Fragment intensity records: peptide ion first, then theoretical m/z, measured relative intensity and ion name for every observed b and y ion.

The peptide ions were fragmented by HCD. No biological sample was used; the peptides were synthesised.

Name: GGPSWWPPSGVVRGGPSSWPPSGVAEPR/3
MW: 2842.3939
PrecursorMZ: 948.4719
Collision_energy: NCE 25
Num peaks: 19
175.119 1 y(1)
212.103 1 b(3)
272.172 6 y(2)
299.135 1 b(4)
455.243 4 y(9)^2+
485.214 5 b(5)
671.294 8 b(6)
818.913 1 y(16)^2+
868.447 1 y(17)^2+
909.479 5 y(9)
967.968 1 b(19)^2+
990.008 1 y(20)^2+
1038.535 9 y(21)^2+
1087.061 100 y(22)^2+
1095.558 2 y(10)
1180.101 24 y(23)^2+
1273.140 3 y(24)^2+
1316.656 1 y(25)^2+
1363.691 1 b(13)

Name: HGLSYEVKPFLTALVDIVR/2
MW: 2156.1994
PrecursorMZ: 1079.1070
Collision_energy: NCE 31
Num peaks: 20
175.119 9 y(1)
195.088 9 b(2)
308.172 12 b(3)
387.271 10 y(3)
395.204 5 b(4)
558.267 11 b(5)
687.310 22 b(6)
786.378 31 b(7)
885.975 7 b(16)^2+
914.473 20 b(8)
925.525 7 y(16)^2+
982.067 4 y(17)^2+
1010.578 11 y(18)^2+
1243.741 100 y(11)
1371.836 30 y(12)
1443.763 4 b(13)
1470.904 15 y(13)
1599.947 16 y(14)
1763.010 11 y(15)
1850.042 10 y(16)

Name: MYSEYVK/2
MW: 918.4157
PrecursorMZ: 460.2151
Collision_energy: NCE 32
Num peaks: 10
147.113 30 y(1)
246.181 37 y(2)
295.111 9 b(2)
382.143 2 b(3)
394.695 1 y(6)^2+
409.245 36 y(3)
511.186 1 b(4)
538.287 10 y(4)
625.319 100 y(5)
788.383 66 y(6)

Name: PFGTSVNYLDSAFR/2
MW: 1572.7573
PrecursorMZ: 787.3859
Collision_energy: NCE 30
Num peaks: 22
175.119 14 y(1)
245.128 59 b(2)
302.150 40 b(3)
322.187 7 y(2)
393.224 7 y(3)
403.198 30 b(4)
480.257 57 y(4)
490.230 11 b(5)
589.298 7 b(6)
595.283 30 y(5)
703.341 9 b(7)
708.367 44 y(6)
738.859 6 y(13)^2+
866.404 9 b(8)
871.431 40 y(7)
985.474 96 y(8)
1084.542 34 y(9)
1094.515 6 b(10)
1171.574 55 y(10)
1272.622 24 y(11)
1329.643 100 y(12)
1476.712 28 y(13)

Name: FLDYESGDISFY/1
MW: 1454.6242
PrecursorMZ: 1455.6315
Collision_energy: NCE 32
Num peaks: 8
261.160 32 b(2)
329.150 7 y(2)
376.187 100 b(3)
539.250 13 b(4)
668.293 20 b(5)
755.325 5 b(6)
812.346 5 b(7)
927.373 20 b(8)

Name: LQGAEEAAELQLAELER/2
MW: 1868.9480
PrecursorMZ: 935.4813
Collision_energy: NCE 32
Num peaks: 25
175.119 21 y(1)
242.150 47 b(2)
299.171 37 b(3)
304.162 8 y(2)
370.208 12 b(4)
417.246 26 y(3)
499.251 5 b(5)
546.288 23 y(4)
617.325 38 y(5)
628.294 4 b(6)
699.331 6 b(7)
730.409 40 y(6)
770.368 4 b(8)
858.468 53 y(7)
899.411 10 b(9)
971.552 64 y(8)
1012.495 4 b(10)
1100.595 75 y(9)
1140.553 2 b(11)
1171.632 100 y(10)
1242.669 86 y(11)
1371.711 57 y(12)
1500.754 40 y(13)
1571.791 12 y(14)
1628.813 63 y(15)

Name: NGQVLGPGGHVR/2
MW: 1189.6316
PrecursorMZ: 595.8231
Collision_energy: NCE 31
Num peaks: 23
172.072 6 b(2)
175.119 5 y(1)
274.187 3 y(2)
300.130 58 b(3)
311.675 4 y(6)^2+
340.185 5 y(7)^2+
396.727 3 y(8)^2+
399.199 21 b(4)
411.246 2 y(3)
446.262 2 y(9)^2+
468.268 2 y(4)
510.291 1 y(10)^2+
512.283 3 b(5)
525.289 3 y(5)
538.802 1 y(11)^2+
569.304 1 b(6)
622.342 38 y(6)
679.363 100 y(7)
792.448 84 y(8)
891.516 38 y(9)
917.459 1 b(10)
1016.527 1 b(11)
1019.574 2 y(10)

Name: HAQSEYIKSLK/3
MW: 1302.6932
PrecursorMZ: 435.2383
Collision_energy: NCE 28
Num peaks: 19
147.113 67 y(1)
209.103 44 b(2)
260.197 14 y(2)
294.708 10 y(5)^2+
337.162 25 b(3)
347.229 48 y(3)
376.239 31 y(6)^2+
424.194 48 b(4)
475.324 82 y(4)
484.277 8 y(8)^2+
522.759 20 b(9)^2+
553.237 100 b(5)
583.824 18 y(10)^2+
588.408 69 y(5)
716.300 80 b(6)
751.471 46 y(6)
829.384 37 b(7)
880.514 9 y(7)
967.546 18 y(8)

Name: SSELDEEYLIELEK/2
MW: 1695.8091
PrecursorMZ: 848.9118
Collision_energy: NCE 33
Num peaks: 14
147.113 35 y(1)
175.071 31 b(2)
276.155 23 y(2)
304.114 74 b(3)
389.239 50 y(3)
417.198 16 b(4)
518.282 100 y(4)
631.366 50 y(5)
744.450 36 y(6)
907.513 52 y(7)
1036.556 36 y(8)
1165.599 38 y(9)
1280.626 67 y(10)
1393.710 28 y(11)

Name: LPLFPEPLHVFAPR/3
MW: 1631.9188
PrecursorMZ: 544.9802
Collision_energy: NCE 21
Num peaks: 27
175.119 1 y(1)
211.144 34 b(2)
272.172 1 y(2)
295.176 1 y(5)^2+
324.228 16 b(3)
343.209 2 y(3)
363.706 14 y(6)^2+
468.774 20 y(8)^2+
471.297 22 b(4)
490.277 14 y(4)
522.797 21 b(9)^2+
568.349 1 b(5)
572.332 10 b(10)^2+
581.822 100 y(10)^2+
589.346 9 y(5)
645.866 1 b(11)^2+
655.356 31 y(11)^2+
681.384 1 b(12)^2+
697.392 2 b(6)
711.898 29 y(12)^2+
726.405 1 y(6)
760.425 8 y(13)^2+
794.445 1 b(7)
907.529 3 b(8)
936.541 2 y(8)
1044.588 1 b(9)
1162.637 1 y(10)

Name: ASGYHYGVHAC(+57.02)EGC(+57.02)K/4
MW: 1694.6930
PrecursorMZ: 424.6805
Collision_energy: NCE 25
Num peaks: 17
147.113 3 y(1)
159.076 5 b(2)
340.145 1 b(6)^2+
362.641 1 y(6)^2+
364.165 3 y(3)
431.171 5 y(7)^2+
439.854 15 y(11)^3+
486.720 2 b(9)^2+
493.208 2 y(4)
494.208 6 y(12)^3+
509.216 5 y(9)^2+
513.215 43 y(13)^3+
542.226 100 y(14)^3+
590.747 16 y(10)^2+
653.238 5 y(5)
659.277 11 y(11)^2+
724.275 8 y(6)

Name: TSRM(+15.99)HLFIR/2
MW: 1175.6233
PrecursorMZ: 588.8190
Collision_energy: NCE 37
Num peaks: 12
175.119 100 y(1)
189.087 6 b(2)
288.203 7 y(2)
343.211 7 y(5)^2+
345.188 17 b(3)
371.687 8 b(6)^2+
435.271 18 y(3)
445.221 7 b(7)^2+
494.779 4 y(7)^2+
629.282 7 b(5)
685.414 36 y(5)
832.450 5 y(6)